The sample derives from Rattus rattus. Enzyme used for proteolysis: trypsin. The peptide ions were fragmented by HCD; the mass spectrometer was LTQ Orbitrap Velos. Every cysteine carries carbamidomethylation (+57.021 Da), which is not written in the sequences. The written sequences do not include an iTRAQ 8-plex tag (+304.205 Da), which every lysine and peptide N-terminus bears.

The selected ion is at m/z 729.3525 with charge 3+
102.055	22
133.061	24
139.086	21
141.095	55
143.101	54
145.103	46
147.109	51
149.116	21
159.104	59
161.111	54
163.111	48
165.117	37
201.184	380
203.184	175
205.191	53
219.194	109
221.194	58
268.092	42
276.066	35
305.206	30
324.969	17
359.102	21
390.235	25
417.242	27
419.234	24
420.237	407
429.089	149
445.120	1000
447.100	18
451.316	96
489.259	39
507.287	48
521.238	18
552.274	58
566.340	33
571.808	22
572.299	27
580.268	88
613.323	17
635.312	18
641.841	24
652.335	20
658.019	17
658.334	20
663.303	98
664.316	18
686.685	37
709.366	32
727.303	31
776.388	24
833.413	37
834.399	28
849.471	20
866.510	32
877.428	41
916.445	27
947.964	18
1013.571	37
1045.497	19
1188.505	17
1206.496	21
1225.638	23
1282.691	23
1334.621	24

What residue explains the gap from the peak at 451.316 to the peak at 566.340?
Gap of 115.024 observed, consistent with residue mass 115.027 for aspartate (D).

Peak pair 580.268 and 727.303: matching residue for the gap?
Gap: 147.035 | Match: methionine (M) with oxidation | Residue mass: 147.035

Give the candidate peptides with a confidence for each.
DCM[Oxidation]LGM[Oxidation]EFSGRDK (confidence 99%)

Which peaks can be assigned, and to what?
451.316 [y1], 566.340 [y2], 390.235 [y4++], 1013.571 [y6], 507.287 [y6++], 571.808 [y7++], 420.237 [b1], 580.268 [b2], 727.303 [b3], 849.471 [y5-NH3], 1225.638 [y8-CH4SO], 663.303 [b3-CH4SO], 776.388 [b4-CH4SO], 833.413 [b5-CH4SO], 552.274 [a2], 102.055 [Imm-E], 305.206 [cleaved tag], 664.316 [b3-CH4SO isotope]

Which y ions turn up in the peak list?
y1, y2, y4, y6 and y7.

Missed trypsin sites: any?
missed=1; after R11.

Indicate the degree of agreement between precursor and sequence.
Computed m/z 729.3548, giving -3.2 ppm error.